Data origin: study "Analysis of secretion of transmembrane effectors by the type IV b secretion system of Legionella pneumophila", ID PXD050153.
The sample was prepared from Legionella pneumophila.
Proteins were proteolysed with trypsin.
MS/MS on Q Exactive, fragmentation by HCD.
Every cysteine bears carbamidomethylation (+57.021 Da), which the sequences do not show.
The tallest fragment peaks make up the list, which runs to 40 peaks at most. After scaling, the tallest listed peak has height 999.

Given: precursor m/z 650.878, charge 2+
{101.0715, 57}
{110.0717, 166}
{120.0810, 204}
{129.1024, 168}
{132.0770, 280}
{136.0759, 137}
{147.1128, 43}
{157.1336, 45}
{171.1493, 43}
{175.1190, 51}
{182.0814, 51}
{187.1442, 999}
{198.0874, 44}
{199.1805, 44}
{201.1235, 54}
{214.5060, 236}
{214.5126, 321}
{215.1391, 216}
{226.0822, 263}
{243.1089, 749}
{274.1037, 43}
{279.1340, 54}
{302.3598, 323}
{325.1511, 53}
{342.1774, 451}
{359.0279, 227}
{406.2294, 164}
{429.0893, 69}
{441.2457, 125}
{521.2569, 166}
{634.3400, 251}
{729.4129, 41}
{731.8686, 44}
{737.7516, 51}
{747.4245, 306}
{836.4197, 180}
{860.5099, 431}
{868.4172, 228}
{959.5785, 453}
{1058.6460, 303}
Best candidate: NQVVIIIDTTGK, 99%
Modified residues: none
Formula: C57H101N15O19
Theoretical neutral mass: 1299.7398 Da
Explained intensity: 49%
Measured neutral mass: 1299.741 Da
Peak annotations:
m/z 101.0715: immonium Q
m/z 129.1024: y1-H2O
m/z 147.1128: y1
m/z 226.0822: b2-NH3
m/z 243.1089: b2
m/z 325.1511: b3-NH3
m/z 342.1774: b3
m/z 406.2294: y4
m/z 441.2457: b4
m/z 521.2569: y5
m/z 634.3400: y6
m/z 729.4129: y7-H2O
m/z 747.4245: y7
m/z 860.5099: y8
m/z 959.5785: y9
m/z 1058.6460: y10